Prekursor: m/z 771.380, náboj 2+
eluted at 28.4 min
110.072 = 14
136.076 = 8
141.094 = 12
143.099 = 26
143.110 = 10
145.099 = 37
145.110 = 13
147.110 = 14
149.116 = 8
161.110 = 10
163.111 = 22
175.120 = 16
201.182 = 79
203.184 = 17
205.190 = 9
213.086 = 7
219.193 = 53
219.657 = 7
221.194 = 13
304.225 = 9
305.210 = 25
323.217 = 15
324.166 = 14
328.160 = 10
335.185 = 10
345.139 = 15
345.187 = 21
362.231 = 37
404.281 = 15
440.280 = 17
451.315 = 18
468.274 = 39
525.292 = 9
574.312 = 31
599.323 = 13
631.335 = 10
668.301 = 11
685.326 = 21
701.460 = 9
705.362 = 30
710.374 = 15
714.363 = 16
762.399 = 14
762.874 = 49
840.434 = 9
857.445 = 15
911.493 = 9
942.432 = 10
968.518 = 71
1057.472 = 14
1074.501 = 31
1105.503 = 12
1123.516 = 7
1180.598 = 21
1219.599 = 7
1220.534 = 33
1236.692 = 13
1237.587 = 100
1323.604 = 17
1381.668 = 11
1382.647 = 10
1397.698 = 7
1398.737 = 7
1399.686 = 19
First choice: [+304.2054]-YGGQFPSRPDN
Confidence: 0.99
Modified residues: an iTRAQ 8-plex tag on the N-terminus
Calculated mass: 1540.7577 Da
Matched intensity: 28%
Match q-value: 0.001
Neutral mass: 1540.745 Da
Explained peaks:
* 136.076 = imm(Y)
* 305.210 = intact tag
* 345.139 = y_3
* 440.280 = a_1
* 468.274 = b_1
* 525.292 = b_2
* 599.323 = b_8 2+
* 668.301 = y_6-NH3
* 685.326 = y_6
* 705.362 = b_10 2+
* 710.374 = b_4
* 762.874 = prec-NH3 2+
* 840.434 = b_5-NH3
* 857.445 = b_5
* 942.432 = y_8-H2O
* 1057.472 = y_10-NH3
* 1074.501 = y_10
* 1180.598 = b_8-NH3

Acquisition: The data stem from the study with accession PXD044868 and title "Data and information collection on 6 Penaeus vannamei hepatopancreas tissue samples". Species of origin: Penaeus vannamei. The sample: material: hepatopancreas; treatment: white spot syndrome virus infection; time: 12 h post infection. Cleaved with trypsin. These spectra were measured on Q Exactive HF.